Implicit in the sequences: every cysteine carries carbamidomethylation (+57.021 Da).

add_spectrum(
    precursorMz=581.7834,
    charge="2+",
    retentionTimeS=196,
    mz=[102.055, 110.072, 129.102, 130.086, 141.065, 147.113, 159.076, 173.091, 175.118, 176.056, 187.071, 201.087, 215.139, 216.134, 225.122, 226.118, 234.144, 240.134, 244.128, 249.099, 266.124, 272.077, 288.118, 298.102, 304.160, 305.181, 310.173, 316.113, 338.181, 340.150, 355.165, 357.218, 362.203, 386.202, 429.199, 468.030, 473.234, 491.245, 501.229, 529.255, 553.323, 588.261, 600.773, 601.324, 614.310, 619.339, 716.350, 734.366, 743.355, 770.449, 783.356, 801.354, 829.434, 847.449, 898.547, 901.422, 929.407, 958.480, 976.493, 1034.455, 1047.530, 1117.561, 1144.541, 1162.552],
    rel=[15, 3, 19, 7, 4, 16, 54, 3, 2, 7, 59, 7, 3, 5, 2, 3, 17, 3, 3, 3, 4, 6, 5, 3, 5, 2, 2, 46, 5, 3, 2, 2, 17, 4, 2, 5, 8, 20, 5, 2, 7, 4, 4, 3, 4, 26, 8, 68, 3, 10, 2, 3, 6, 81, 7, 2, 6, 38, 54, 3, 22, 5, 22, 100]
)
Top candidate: DAELDKEGASK
Confidence: 99%
Modified residues: none
Calculated monoisotopic mass: 1161.5513 Da
Matched intensity: 83%
Bond coverage: 10 of 10
Stretches of unproven order: none
Peak identities:
102.055 → E immonium
129.102 → y1-H2O
130.086 → y1-NH3
147.113 → y1
159.076 → a2
173.091 → internal AE-CO
187.071 → b2
201.087 → internal AE
216.134 → y2-H2O
234.144 → y2
244.128 → internal DK
288.118 → a3
298.102 → b3-H2O
305.181 → y3
310.173 → y6 2+
316.113 → b3
362.203 → y4
386.202 → internal KEGA
429.199 → b4
473.234 → y5-H2O
491.245 → y5
601.324 → y6-H2O
619.339 → y6
716.350 → y7-H2O
734.366 → y7
783.356 → b7-H2O
801.354 → b7
829.434 → y8-H2O
847.449 → y8
958.480 → y9-H2O
976.493 → y9
1047.530 → y10
1162.552 → precursor

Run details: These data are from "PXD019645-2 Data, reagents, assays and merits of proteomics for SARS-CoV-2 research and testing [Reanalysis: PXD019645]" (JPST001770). Digestion: trypsin. The data come from Orbitrap Fusion Lumos.